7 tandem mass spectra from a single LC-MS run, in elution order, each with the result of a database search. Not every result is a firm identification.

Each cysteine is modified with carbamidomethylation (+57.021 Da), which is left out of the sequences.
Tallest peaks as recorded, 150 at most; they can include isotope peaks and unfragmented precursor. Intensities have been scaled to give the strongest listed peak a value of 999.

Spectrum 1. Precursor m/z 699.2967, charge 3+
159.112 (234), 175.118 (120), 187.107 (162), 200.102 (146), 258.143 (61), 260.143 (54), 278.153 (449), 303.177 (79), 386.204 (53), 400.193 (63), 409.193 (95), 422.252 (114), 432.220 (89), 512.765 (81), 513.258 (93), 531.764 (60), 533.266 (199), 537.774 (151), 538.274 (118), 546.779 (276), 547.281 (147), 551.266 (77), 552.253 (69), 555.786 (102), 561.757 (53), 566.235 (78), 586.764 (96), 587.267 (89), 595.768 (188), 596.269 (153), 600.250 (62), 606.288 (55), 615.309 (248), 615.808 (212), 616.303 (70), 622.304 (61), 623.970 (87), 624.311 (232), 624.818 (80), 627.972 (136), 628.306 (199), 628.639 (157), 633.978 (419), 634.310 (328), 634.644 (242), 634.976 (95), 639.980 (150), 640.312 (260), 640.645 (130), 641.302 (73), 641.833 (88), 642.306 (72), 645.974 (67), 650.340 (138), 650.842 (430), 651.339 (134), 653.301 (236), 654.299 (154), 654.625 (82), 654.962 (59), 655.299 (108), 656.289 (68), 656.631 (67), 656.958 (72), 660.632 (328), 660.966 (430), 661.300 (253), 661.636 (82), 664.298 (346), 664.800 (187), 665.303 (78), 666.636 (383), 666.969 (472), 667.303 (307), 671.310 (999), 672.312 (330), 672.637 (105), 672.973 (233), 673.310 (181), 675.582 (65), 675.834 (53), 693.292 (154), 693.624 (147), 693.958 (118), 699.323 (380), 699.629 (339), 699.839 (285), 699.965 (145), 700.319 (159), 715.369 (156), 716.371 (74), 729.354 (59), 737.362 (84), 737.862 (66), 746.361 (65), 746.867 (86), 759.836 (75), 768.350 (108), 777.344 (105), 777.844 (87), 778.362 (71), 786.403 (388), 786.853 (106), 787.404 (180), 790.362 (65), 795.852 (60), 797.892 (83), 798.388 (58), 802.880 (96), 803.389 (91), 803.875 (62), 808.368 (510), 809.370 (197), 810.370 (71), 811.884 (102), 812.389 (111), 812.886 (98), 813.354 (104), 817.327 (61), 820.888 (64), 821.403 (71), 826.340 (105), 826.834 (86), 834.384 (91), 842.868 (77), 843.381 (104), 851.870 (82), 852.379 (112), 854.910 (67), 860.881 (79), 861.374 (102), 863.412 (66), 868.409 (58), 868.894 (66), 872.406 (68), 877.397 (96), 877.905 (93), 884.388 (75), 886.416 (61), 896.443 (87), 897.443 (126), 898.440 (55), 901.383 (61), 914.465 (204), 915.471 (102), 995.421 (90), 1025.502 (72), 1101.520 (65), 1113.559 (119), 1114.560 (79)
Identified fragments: 278.153: y2; 409.193: y3; 808.368: y8; 566.235: y10(2+); 664.298: y12(2+); 400.193: b3; 260.143: y2-H2O; 790.362: y8-H2O; 877.397: y9-H3PO4; 615.309: y12-H3PO4(2+); 671.310: b6-H3PO4; 552.253: b9-H2O(2+); 595.768: b10-H3PO4(2+); 860.881: b16-H3PO4(2+); 666.636: prec-H3PO4(3+); 596.269: b10-H3PO4(2+) 13C; 615.808: y12-H3PO4(2+) 13C; 664.800: y12(2+) 13C; 665.303: y12(2+) 13C2; 666.969: prec-H3PO4(3+) 13C; 667.303: prec-H3PO4(3+) 13C2; 672.312: b6-H3PO4 13C; 673.310: b6-H3PO4 13C2; 809.370: y8 13C; 810.370: y8 13C2
Rank 1: ENRTST[+79.9663]PVRS[+79.9663]PGGSTMMK
Certainty: uncertain
Also possible: ENRTS[+79.9663]TPVRS[+79.9663]PGGSTMMK (outside chance); ENRT[+79.9663]STPVRS[+79.9663]PGGSTMMK (outside chance); ENRTST[+79.9663]PVRSPGGS[+79.9663]TMMK (outside chance)
Localization is not certain.

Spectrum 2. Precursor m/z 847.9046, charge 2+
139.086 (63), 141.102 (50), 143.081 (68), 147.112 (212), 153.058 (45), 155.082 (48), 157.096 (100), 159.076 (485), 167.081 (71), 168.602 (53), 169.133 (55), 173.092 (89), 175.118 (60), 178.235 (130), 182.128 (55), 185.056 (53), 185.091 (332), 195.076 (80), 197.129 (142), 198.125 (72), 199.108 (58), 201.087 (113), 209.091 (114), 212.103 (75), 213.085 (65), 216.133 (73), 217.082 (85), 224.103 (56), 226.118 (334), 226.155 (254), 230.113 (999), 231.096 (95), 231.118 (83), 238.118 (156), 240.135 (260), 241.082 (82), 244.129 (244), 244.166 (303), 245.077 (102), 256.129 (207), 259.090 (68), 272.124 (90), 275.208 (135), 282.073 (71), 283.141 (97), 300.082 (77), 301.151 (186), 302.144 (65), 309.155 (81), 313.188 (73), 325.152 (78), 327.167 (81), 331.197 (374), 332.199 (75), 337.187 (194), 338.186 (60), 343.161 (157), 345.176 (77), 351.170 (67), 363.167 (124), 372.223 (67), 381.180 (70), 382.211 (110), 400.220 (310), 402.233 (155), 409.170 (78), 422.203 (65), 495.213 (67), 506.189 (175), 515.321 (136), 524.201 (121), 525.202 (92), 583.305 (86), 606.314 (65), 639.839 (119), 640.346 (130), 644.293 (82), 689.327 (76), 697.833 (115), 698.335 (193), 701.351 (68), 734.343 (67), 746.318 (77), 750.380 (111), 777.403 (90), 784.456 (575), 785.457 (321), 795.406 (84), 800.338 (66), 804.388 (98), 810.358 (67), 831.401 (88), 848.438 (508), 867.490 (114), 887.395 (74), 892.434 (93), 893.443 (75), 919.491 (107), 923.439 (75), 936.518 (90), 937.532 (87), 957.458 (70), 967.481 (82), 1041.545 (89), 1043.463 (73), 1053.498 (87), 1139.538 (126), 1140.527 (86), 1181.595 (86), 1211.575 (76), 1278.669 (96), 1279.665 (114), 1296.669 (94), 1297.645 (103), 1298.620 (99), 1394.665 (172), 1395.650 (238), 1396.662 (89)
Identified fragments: 147.112: y1; 244.166: y2; 331.197: y3; 402.233: y4; 515.321: y5; 784.456: y8; 1139.538: y11; 1394.665: y14; 697.833: y14(2+); 804.388: y17(2+); 159.076: b2; 230.113: b3; 301.151: b4; 226.155: y2-H2O; 313.188: y3-H2O; 867.490: y9-H3PO4; 1296.669: y14-H3PO4; 212.103: b3-H2O; 283.141: b4-H2O; 238.118: internal-APS-H2O; 240.135: internal-AAP; 256.129: internal-APS; 327.167: internal-AAPS; 343.161: internal-PSAS; 231.118: b3 13C; 332.199: y3 13C; 698.335: y14(2+) 13C; 785.457: y8 13C
Rank 1: SAAAPSASST[+79.9663]PTAIASPK
Certainty: favoured
Also possible: SAAAPSAS[+79.9663]STPTAIASPK (outside chance); SAAAPSASS[+79.9663]TPTAIASPK (outside chance)
Localization is not certain.

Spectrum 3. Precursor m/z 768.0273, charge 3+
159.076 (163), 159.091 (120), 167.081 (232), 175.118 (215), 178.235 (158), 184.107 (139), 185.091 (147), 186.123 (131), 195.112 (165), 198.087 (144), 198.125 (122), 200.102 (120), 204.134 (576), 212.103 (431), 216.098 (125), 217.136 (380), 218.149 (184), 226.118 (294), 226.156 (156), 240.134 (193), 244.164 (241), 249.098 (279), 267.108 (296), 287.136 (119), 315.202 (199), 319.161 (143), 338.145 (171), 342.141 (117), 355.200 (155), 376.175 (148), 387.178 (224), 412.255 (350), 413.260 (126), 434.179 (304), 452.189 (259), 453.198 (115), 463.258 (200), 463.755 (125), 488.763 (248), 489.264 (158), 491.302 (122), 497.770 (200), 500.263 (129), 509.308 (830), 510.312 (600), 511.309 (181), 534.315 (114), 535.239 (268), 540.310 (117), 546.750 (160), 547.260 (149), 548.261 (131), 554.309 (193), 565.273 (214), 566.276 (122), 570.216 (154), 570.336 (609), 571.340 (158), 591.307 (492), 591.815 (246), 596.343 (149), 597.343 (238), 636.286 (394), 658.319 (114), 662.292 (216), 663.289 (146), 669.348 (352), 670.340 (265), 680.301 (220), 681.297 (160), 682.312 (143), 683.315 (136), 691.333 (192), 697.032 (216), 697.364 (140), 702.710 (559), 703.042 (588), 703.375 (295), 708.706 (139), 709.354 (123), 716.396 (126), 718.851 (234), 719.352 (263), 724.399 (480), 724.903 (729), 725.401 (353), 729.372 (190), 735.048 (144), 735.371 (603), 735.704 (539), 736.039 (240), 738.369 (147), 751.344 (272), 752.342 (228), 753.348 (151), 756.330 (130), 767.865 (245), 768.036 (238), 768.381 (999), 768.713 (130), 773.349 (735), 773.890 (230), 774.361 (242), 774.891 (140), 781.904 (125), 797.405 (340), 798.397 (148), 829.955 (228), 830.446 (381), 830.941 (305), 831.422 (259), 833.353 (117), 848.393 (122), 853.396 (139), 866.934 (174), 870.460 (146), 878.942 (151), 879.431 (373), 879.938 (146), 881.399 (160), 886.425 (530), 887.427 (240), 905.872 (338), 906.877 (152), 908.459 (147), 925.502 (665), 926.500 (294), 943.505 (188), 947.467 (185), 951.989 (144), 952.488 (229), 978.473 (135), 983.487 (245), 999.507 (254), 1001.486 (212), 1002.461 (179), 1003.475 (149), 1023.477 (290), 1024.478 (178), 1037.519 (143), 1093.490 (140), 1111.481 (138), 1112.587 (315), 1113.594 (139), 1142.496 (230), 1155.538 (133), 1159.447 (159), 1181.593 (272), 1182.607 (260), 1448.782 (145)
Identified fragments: 204.134: y2; 319.161: y3; 535.239: y5; 636.286: y6; 773.349: y7; 387.178: y7(2+); 886.425: y8; 999.507: y9; 500.263: y9(2+); 1112.587: y10; 1023.477: b8; 186.123: y2-H2O; 756.330: y7-NH3; 1181.593: y11-H3PO4; 591.307: y11-H3PO4(2+); 669.348: b6-H3PO4; 797.405: b7-H3PO4; 925.502: b8-H3PO4; 463.258: b8-H3PO4(2+); 546.750: b9-H3PO4(2+); 878.942: b15-H3PO4(2+); 217.136: a2; 735.371: prec-H3PO4(3+); 463.755: b8-H3PO4(2+) 13C; 735.704: prec-H3PO4(3+) 13C; 736.039: prec-H3PO4(3+) 13C2; 887.427: y8 13C; 926.500: b8-H3PO4 13C; 1024.478: b8 13C; 1113.594: y10 13C
Rank 1: MIQRGT[+79.9663]QKS[+79.9663]IIIHTSEDGK
Certainty: secure
Share of listed intensity explained: 26%; Bond coverage: 9 of 18; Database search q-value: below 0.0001

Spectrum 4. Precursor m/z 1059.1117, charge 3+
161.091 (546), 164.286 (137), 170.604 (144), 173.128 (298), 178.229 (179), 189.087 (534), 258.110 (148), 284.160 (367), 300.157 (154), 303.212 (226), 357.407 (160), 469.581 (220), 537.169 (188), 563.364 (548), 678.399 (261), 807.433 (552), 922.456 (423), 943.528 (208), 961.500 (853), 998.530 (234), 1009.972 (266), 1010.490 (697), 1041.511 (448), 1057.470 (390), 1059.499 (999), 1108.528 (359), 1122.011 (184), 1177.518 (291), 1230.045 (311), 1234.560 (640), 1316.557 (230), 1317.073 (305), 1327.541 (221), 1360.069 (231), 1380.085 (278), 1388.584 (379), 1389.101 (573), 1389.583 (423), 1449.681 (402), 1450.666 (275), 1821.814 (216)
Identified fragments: 303.212: y2; 563.364: y4; 678.399: y5; 807.433: y6; 922.456: y7; 1108.528: y9; 189.087: b2; 1234.560: y11-H3PO4; 1316.557: y23-H3PO4(2+); 1360.069: y24-H3PO4(2+); 1388.584: y25-H3PO4(2+); 284.160: b3-H2O; 161.091: a2; 258.110: internal-QE
Rank 1: TSIGSSSSEEYKQEDSQGS[+79.9663]GEDEDFIRK
Certainty: probable
Share of listed intensity explained: 38%; Bond coverage: 7 of 27

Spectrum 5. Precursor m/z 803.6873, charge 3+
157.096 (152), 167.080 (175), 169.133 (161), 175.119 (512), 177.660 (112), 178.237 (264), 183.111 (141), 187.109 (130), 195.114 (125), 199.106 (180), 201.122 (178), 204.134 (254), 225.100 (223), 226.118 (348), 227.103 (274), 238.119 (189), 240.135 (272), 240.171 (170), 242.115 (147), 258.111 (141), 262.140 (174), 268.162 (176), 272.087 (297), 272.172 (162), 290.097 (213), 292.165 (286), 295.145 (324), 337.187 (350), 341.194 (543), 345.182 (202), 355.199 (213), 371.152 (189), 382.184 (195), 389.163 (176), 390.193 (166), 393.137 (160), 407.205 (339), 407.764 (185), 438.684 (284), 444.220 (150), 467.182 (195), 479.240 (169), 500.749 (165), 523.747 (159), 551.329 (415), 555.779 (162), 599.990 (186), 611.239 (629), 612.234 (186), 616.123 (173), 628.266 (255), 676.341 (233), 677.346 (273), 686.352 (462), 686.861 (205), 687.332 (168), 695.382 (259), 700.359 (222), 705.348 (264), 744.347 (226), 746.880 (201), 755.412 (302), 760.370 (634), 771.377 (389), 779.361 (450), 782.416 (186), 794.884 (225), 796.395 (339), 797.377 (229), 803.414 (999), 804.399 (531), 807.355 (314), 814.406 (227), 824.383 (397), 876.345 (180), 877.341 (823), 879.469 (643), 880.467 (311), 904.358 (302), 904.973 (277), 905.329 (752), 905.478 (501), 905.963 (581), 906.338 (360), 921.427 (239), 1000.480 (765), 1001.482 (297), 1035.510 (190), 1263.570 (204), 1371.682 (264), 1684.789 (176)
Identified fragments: 204.134: y2; 341.194: y3; 551.329: y5; 695.382: y7; 782.416: y8; 879.469: y9; 744.347: y15(2+); 187.109: y2-NH3; 225.100: b3-H2O; 382.184: b4-NH3; 628.266: b6-H3PO4; 824.383: b8-H3PO4; 904.358: b8-H2O; 905.329: b8-NH3; 921.427: b9-H3PO4; 877.341: b17-H2O(2+); 242.115: internal-PSG; 355.199: internal-PGLS; 880.467: y9 13C; 906.338: b8-NH3 13C
Rank 1: QGGRCS[+79.9663]PVPGLSSS[+79.9663]PSGSPLHGK
Certainty: favoured
Also possible: QGGRCS[+79.9663]PVPGLSS[+79.9663]SPSGSPLHGK (outside chance); QGGRCS[+79.9663]PVPGLS[+79.9663]SSPSGSPLHGK (outside chance)
Localization is not certain.

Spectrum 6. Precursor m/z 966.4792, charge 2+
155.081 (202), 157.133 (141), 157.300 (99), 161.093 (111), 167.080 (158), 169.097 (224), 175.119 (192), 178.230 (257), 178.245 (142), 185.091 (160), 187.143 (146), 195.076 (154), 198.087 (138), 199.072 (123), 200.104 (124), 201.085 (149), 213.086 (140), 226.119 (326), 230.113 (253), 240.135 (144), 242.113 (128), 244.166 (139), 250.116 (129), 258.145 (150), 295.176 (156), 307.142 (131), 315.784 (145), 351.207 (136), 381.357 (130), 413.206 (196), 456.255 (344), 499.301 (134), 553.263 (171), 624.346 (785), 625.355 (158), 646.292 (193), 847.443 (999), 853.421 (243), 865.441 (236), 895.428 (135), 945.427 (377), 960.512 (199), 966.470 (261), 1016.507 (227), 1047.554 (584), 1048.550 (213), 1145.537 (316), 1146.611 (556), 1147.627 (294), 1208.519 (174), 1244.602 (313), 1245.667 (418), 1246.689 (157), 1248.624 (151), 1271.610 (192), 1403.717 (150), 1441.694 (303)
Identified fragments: 175.119: y1; 456.255: y4; 624.346: y6; 945.427: y9; 1145.537: y11; 1244.602: y12; 847.443: y9-H3PO4; 1047.554: y11-H3PO4; 199.072: b2-H2O; 413.206: b4-H2O; 155.081: internal-PG; 167.080: internal-PS-H2O; 169.097: internal-PA; 185.091: internal-PS; 240.135: internal-SAV-H2O; 258.145: internal-SAV; 625.355: y6 13C; 1048.550: y11-H3PO4 13C
Rank 1: ESITSAVVSLPGS[+79.9663]PAPSPR
Certainty: probable
Share of listed intensity explained: 43%; Bond coverage: 6 of 18; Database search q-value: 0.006

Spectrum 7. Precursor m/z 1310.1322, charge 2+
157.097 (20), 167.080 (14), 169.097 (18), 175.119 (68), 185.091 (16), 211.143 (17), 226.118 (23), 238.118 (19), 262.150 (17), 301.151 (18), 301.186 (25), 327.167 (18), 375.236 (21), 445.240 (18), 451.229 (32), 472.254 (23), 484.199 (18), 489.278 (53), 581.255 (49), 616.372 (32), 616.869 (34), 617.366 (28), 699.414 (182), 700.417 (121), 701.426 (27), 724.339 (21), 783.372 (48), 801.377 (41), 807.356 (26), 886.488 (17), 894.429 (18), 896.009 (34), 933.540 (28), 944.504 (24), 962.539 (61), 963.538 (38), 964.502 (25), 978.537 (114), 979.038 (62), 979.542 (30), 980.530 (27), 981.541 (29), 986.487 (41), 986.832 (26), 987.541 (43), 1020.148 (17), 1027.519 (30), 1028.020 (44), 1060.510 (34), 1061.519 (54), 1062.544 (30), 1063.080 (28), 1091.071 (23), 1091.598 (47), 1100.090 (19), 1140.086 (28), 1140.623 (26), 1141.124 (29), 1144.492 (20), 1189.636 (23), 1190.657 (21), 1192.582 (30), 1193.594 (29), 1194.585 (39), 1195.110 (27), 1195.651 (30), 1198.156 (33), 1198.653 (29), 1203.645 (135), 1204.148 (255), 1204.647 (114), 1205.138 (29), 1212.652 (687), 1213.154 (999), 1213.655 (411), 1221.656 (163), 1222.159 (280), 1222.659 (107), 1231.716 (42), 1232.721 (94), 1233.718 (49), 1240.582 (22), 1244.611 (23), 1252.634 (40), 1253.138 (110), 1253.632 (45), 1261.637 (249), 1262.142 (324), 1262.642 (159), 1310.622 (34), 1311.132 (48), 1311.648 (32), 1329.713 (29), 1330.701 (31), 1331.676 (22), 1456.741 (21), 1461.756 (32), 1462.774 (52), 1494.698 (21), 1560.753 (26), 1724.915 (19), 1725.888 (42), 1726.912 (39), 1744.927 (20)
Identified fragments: 175.119: y1; 262.150: y2; 375.236: y3; 489.278: y4; 699.414: y6; 1060.510: y9; 1329.713: y11; 301.151: b4; 472.254: y4-NH3; 962.539: y9-H3PO4; 1231.716: y11-H3PO4; 1062.544: y19-H3PO4(2+); 226.118: b3-H2O; 451.229: b6-H2O; 1192.582: b13-H3PO4; 1461.756: b15-H3PO4; 700.417: y6 13C; 701.426: y6 13C2; 963.538: y9-H3PO4 13C; 1193.594: b13-H3PO4 13C
Rank 1: GSVGPAPS[+79.9663]LSELDLRPPS[+79.9663]PINLSR
Certainty: uncertain
Also possible: GSVGPAPSLS[+79.9663]ELDLRPPS[+79.9663]PINLSR (uncertain)
Localization is not certain.

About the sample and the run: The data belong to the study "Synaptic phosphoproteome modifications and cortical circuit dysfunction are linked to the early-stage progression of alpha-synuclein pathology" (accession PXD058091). The biological source of the sample is Mus musculus. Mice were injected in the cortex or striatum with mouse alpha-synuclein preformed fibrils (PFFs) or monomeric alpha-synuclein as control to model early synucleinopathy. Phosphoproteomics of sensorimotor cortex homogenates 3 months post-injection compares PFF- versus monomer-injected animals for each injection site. Sample conditions: strain: C57; material: sensorimotor cortex homogenate; treatment: alpha-synuclein preformed fibrils; time: 3 months post-injection; extract: phosphopeptide enrichment (PolyMAC). Proteins were subjected to digestion with trypsin. Spectra from Orbitrap Fusion Lumos, fragmentation method HCD.